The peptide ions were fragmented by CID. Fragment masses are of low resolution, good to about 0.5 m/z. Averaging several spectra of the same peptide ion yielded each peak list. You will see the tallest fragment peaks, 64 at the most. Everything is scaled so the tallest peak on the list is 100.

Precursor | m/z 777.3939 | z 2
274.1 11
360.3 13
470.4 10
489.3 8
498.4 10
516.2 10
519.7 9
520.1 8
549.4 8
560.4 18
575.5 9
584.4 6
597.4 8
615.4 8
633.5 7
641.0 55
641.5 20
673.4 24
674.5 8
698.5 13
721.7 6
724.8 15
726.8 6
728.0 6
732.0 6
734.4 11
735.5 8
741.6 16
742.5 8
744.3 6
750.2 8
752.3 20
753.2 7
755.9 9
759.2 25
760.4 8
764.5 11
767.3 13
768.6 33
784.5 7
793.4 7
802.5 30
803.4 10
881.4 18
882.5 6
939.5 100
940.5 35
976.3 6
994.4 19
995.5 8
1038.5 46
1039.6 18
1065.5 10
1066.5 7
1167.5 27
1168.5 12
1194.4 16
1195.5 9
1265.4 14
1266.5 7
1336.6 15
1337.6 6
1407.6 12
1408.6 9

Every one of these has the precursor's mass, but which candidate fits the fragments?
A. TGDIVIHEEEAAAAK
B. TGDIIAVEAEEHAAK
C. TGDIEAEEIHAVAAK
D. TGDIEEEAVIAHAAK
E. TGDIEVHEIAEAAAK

E

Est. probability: 99%
Peak identities: 274.1 -> b3, 360.3 -> y4, 470.4 -> y9²⁺, 489.3 -> y5, 516.2 -> b5, 519.7 -> y10²⁺, 560.4 -> y6, 584.4 -> y11²⁺, 597.4 -> b6-H2O, 615.4 -> b6, 633.5 -> b12²⁺, 641.0 -> y12²⁺, 673.4 -> y7, 674.5 -> y7 M+1, 698.5 -> y13²⁺, 726.8 -> y14²⁺, 734.4 -> b7-H2O, 752.3 -> b7, 753.2 -> b7 M+1, 768.6 -> prec-H2O²⁺, 784.5 -> y8-H2O, 802.5 -> y8, 803.4 -> y8 M+1, 881.4 -> b8, 882.5 -> b8 M+1, 939.5 -> y9, 940.5 -> y9 M+1, 976.3 -> b9-H2O, 994.4 -> b9, 995.5 -> b9 M+1, 1038.5 -> y10, 1039.6 -> y10 M+1, 1065.5 -> b10, 1066.5 -> b10 M+1, 1167.5 -> y11, 1168.5 -> y11 M+1, 1194.4 -> b11, 1195.5 -> b11 M+1, 1265.4 -> b12, 1266.5 -> b12 M+1, 1336.6 -> b13, 1337.6 -> b13 M+1, 1407.6 -> b14, 1408.6 -> b14 M+1